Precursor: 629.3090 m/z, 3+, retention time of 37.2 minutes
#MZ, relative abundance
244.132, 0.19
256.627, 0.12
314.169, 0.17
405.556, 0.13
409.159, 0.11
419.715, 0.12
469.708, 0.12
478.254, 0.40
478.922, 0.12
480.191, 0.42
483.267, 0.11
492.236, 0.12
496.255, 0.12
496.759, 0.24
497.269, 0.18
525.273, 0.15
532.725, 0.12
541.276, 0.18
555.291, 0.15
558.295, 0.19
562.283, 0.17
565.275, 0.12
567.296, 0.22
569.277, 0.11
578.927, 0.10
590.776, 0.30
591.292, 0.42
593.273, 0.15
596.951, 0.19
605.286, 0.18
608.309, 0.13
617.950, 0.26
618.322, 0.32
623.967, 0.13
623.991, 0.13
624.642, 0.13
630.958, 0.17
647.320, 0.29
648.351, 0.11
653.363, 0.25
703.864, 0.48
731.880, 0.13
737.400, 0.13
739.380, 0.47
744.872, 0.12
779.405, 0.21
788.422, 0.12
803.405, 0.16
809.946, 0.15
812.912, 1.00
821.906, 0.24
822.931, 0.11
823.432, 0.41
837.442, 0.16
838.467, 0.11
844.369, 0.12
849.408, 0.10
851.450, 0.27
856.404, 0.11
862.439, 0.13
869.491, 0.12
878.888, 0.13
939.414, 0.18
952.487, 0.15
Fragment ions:
mz,ion
492.236,y4
469.708,y8 2+
590.776,y10 2+ +NK
647.320,y11 2+ +L
703.864,y12 2+ +L
739.380,y13 2+ +A
812.912,y14 2+ +F
591.292,y15 3+ +M(+15.99)
409.159,b3 +NM(+15.99)F
480.191,b4 +A
593.273,b5 +L
Candidate: NM(+15.99)FALLNKPGYEEESK (confidence 0.90)
Mods: oxidation on M2; Monoisotopic mass: 1884.8928 Da; Mass error: +6.6 ppm; Intensity explained: 31%; Backbone bonds with an ion: 8 of 15; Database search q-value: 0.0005; From protein: Glucose-6-phosphate isomerase (pgi, A0AA37KKW3); Organism: Phocaeicola dorei; Residues whose order the peaks leave open: N7-K8, P9-E12, E13-K16

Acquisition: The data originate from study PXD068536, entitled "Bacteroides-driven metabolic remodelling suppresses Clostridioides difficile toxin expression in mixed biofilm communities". Sample organism: Phocaeicola dorei CL02T00C15. Conditions of this sample: strain: CL02T00C15; medium: SAB+ broth. The digesting enzyme was trypsin. Measured on timsTOF Pro.